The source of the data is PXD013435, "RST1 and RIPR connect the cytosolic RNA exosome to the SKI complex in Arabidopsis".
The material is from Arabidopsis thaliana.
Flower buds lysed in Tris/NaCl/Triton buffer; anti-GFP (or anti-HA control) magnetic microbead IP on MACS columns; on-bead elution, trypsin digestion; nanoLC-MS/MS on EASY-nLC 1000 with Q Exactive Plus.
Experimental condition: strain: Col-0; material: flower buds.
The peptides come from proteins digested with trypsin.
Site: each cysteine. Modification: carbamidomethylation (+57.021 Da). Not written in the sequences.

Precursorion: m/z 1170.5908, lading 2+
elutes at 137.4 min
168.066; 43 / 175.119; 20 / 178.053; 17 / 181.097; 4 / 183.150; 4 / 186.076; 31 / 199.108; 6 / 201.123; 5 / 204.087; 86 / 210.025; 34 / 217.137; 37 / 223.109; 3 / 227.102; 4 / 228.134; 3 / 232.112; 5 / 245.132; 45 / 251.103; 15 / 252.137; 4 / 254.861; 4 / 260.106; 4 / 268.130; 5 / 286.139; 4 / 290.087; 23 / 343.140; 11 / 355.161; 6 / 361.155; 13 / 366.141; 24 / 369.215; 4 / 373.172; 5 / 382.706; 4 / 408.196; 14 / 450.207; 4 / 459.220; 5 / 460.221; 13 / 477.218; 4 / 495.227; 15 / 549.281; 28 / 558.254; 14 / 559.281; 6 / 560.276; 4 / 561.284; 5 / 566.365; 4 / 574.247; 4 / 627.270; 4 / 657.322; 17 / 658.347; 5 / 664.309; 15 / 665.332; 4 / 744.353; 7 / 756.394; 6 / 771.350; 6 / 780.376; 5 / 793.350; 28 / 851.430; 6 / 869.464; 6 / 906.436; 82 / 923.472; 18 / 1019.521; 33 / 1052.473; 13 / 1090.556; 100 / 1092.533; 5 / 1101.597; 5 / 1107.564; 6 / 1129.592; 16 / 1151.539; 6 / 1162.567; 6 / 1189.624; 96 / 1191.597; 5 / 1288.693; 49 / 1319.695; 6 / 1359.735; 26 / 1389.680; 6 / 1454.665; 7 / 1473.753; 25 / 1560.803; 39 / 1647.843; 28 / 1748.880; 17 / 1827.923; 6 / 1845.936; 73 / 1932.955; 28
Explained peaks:
mz,ion
175.119,y1
549.281,y4
664.309,y5
793.350,y6
906.436,y7
1019.521,y8
1090.556,y9
1189.624,y10
1288.693,y11
1359.735,y12
1560.803,y14
1647.843,y15
1748.880,y16
1845.936,y17
923.472,y17^2
1932.955,y18
245.132,b2
408.196,b3
495.227,b4
1052.473,b10
1151.539,b11
1827.923,y17-H2O
477.218,b4-H2O
217.137,a2
181.097,int(PT-H2O)
199.108,int(PT)
223.109,int(YS-CO)
251.103,int(YS)
268.130,int(SPT-H2O)
286.139,int(SPT)
373.172,int(SPTS)
558.254,int(PTSSNA)
Likeliest peptide: MLYSPTSSNAVVAILEDCTIR [90%]
Mods: only the fixed ones
Molecular formula: C100H166N26O34S2
Precursor mass error: +7.2 ppm
Intensity explained: 63%
Backbone bonds with an ion: 16 of 20
Neutral mass: 2339.167 Da